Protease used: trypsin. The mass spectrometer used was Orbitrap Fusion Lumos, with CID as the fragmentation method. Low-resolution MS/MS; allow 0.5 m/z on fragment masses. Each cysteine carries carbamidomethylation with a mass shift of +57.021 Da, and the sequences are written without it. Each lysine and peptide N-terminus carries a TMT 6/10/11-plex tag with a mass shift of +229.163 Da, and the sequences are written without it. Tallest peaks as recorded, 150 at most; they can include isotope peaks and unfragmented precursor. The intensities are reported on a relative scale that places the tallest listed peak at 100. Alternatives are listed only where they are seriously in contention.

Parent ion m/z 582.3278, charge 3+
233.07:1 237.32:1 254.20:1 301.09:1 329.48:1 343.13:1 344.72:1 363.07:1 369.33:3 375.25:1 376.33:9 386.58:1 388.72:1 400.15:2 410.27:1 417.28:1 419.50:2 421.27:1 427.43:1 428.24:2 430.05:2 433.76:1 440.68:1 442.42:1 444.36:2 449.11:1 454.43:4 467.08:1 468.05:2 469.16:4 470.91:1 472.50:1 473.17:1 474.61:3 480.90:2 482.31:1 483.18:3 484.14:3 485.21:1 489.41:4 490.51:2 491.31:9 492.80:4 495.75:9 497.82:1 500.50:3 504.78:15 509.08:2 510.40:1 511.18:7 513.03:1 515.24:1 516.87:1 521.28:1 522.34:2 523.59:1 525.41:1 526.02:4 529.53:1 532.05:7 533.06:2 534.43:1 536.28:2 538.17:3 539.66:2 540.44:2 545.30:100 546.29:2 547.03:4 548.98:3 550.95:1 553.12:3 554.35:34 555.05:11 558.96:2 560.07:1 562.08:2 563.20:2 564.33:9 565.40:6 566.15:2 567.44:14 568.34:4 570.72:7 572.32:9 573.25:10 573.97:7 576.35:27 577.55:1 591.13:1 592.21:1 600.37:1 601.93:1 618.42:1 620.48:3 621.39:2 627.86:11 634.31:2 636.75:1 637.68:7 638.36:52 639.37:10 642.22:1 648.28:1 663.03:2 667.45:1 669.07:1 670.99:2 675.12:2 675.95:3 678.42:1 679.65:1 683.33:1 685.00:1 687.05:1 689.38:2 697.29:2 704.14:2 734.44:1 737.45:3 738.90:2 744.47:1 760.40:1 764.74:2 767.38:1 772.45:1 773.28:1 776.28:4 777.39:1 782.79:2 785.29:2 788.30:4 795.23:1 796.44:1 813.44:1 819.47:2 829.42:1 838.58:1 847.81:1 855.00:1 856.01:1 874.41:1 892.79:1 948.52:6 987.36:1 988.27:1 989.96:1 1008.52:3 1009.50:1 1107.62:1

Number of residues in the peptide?
Residues: 11.

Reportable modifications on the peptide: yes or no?
No modification to report.

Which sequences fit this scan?
TFVAQMTVFDK
Certainty: firm, 99%

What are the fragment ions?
[(376.33, "y1"), (454.43, "b6^2"), (491.31, "y2"), (495.75, "b7-H2O^2"), (504.78, "b7^2"), (545.30, "b8-H2O^2"), (554.35, "b8^2"), (627.86, "b9^2"), (634.31, "y9^2"), (638.36, "y3"), (639.37, "y3 iso1"), (737.45, "y4"), (1008.52, "b7"), (1009.50, "b7 iso1")]

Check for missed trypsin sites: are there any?
No missed cleavages.

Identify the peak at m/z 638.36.
m/z 638.36 is labelled y3, which refers to the last 3 residues (FDK), charge 1+.